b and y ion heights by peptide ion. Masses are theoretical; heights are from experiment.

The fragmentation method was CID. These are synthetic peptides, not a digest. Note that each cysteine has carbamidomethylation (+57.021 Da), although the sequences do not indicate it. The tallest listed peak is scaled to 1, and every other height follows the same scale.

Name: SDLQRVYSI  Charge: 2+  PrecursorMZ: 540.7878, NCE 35
949.474	0.22 "b8"
878.509	0.06 "y7"
862.442	1.00 "b7"
765.425	0.14 "y6"
699.378	0.50 "b6"
637.367	0.19 "y5"
600.310	0.14 "b5"
497.272	0.02 "y8++"
481.266	0.06 "y4"
475.241	0.51 "b8++"
444.209	0.06 "b4"
439.758	0.24 "y7++"
431.725	0.09 "b7++"
383.216	0.05 "y6++"
382.197	0.24 "y3"
350.193	0.01 "b6++"
316.150	0.06 "b3"
219.134	0.46 "y2"
203.066	0.02 "b2"

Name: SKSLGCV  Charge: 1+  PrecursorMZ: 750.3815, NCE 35
663.349	0.06 "y6"
633.302	1.00 "b6"
535.254	0.56 "y5"
473.272	0.21 "b5"
448.222	0.26 "y4"
416.250	0.36 "b4"
335.138	0.21 "y3"
303.166	0.07 "b3"
278.117	0.15 "y2"
216.134	0.03 "b2"

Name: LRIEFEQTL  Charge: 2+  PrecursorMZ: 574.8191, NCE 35
1017.536	0.09 "b8"
916.489	0.31 "b7"
879.446	0.06 "y7"
788.430	0.16 "b6"
659.388	0.15 "b5"
637.319	0.06 "y5"
512.319	0.12 "b4"
509.272	1.00 "b8++"
490.251	0.04 "y4"
458.748	0.04 "b7++"
361.208	0.04 "y3"
270.192	0.04 "b2"
233.150	0.13 "y2"

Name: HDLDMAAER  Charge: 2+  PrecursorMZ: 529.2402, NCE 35
920.414	0.73 "y8"
883.361	0.09 "b8"
805.387	1.00 "y7"
754.319	0.04 "b7"
692.303	0.43 "y6"
683.282	0.06 "b6"
612.245	0.05 "b5"
577.276	0.51 "y5"
481.204	0.30 "b4"
446.236	0.11 "y4"
375.199	0.06 "y3"
366.177	0.07 "b3"
304.162	0.02 "y2"
253.093	0.49 "b2"
175.119	0.06 "y1"

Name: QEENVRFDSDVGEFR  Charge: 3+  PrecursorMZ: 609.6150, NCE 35
809.379	0.20 "y7"
785.368	0.32 "y13++"
756.363	0.04 "b6"
753.329	0.04 "b13++"
722.347	0.12 "y6"
720.847	0.16 "y12++"
663.826	0.20 "y11++"
607.320	0.08 "y5"
600.262	0.08 "b5"
509.733	0.24 "b8++"
508.251	1.00 "y4"
501.194	0.36 "b4"
451.230	0.08 "y3"
322.187	0.44 "y2"
304.164	0.04 "y5++"

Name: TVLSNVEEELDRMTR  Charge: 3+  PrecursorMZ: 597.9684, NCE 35
796.391	1.00 "y13++"
739.849	0.13 "y12++"
696.333	0.03 "y11++"
589.777	0.02 "y9++"
314.207	0.01 "b3"
201.123	0.05 "b2"

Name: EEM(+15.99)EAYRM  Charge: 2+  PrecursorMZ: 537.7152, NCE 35
925.372	0.02 "b7"
816.338	0.06 "y6"
769.271	0.03 "b6"
669.302	0.21 "y5"
606.208	0.02 "b5"
473.194	0.03 "y7++"
469.223	0.53 "y3"
463.190	0.14 "b7++"
408.673	0.26 "y6++"
406.128	0.02 "b3"
306.159	1.00 "y2"
259.092	0.03 "b2"

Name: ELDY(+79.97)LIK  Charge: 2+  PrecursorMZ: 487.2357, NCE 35
844.422	0.08 "y6"
827.359	0.12 "b6"
731.338	0.30 "y5"
714.275	0.33 "b5"
616.311	0.11 "y4"
601.191	0.02 "b4"
422.714	0.03 "y6++"
373.281	0.38 "y3"
366.172	0.16 "y5++"
358.161	0.07 "b3"
260.197	1.00 "y2"
243.134	0.12 "b2"
147.113	0.31 "y1"

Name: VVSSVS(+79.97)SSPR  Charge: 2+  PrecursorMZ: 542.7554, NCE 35
985.435	0.01 "y9"
886.367	0.73 "y8"
813.339	0.03 "b8"
799.335	0.08 "y7"
726.307	0.02 "b7"
712.303	0.07 "y6"
613.234	0.16 "y5"
493.221	1.00 "y9++"
472.277	0.07 "b5"
446.236	0.05 "y4"
443.687	0.33 "y8++"
400.171	0.02 "y7++"
373.208	0.03 "b4"
359.204	0.07 "y3"
356.655	0.03 "y6++"
286.176	0.06 "b3"
272.172	0.10 "y2"
199.144	0.15 "b2"
175.119	0.02 "y1"

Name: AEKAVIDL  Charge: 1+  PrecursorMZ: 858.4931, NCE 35
727.398	0.58 "b7"
658.413	0.15 "y6"
612.372	1.00 "b6"
530.318	0.02 "y5"
499.287	0.48 "b5"
400.219	0.15 "b4"
360.213	0.01 "y3"
329.182	0.05 "b3"

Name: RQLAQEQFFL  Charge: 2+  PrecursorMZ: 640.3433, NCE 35
1148.585	0.01 "b9"
1001.516	0.28 "b8"
995.520	0.01 "y8"
882.436	0.02 "y7"
854.448	0.11 "b7"
811.398	0.04 "y6"
726.389	0.06 "b6"
683.340	0.03 "y5"
597.347	0.08 "b5"
574.796	1.00 "b9++"
554.297	0.04 "y4"
501.262	0.19 "b8++"
469.288	0.05 "b4"
426.239	0.05 "y3"
398.251	0.03 "b3"
279.170	0.15 "y2"